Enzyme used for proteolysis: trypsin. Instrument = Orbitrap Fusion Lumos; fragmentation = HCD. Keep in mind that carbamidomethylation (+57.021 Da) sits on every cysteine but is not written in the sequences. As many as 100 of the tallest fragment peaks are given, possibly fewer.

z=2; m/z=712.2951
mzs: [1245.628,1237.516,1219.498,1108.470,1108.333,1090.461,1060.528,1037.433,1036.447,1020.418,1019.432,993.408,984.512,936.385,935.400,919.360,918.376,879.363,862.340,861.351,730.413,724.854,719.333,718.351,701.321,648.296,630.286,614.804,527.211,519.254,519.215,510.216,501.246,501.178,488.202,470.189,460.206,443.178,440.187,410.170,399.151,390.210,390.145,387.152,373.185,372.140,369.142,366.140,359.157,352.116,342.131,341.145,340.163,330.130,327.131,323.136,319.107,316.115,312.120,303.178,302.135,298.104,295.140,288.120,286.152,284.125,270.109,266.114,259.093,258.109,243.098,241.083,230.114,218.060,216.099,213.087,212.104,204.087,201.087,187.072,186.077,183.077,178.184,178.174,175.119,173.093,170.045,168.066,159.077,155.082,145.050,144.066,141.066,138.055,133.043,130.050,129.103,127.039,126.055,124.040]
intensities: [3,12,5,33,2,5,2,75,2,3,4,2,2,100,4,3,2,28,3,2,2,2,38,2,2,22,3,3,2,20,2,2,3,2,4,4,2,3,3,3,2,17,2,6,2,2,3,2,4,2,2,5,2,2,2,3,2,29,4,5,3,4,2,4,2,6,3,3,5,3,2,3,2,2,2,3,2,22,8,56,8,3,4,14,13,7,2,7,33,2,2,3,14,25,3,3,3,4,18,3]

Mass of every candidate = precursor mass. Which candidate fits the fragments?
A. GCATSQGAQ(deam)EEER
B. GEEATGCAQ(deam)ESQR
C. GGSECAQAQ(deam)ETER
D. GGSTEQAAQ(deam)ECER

It is B, GEEATGCAQ(deam)ESQR.

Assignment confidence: 99%
Ion assignments:
133.043	immonium C(cam)
155.082	int. AT-H2O
159.077	a2
173.093	int. AT
175.119	y1
183.077	int. EA-H2O
187.072	b2
201.087	int. EA
212.104	int. ATG-H2O
216.099	int. SQ
218.060	int. GC
230.114	int. ATG
241.083	int. EE-H2O
259.093	int. EE
284.125	int. EAT-H2O
286.152	y2-NH3
288.120	a3
298.104	b3-H2O
302.135	int. EAT
303.178	y2
312.120	int. EEA-H2O
316.115	b3
319.107	int. TGC
330.130	int. EEA
359.157	a4
369.142	b4-H2O
373.185	y3-NH3
387.152	b4
390.145	int. ATGC
390.210	y3
440.187	y7++
460.206	a5
470.189	b5-H2O
488.202	b5
501.246	y4-H2O
510.216	y9-H2O++
519.215	y9++
519.254	y4
527.211	b6-H2O
630.286	y5-H2O
648.296	y5
701.321	y6-H2O
719.333	y6
861.351	y7-H2O
862.340	y7-NH3
879.363	y7
918.376	y8-H2O
919.360	y8-NH3
936.385	y8
1019.432	y9-H2O
1037.433	y9
1090.461	y10-H2O
1108.470	y10
1219.498	y11-H2O
1237.516	y11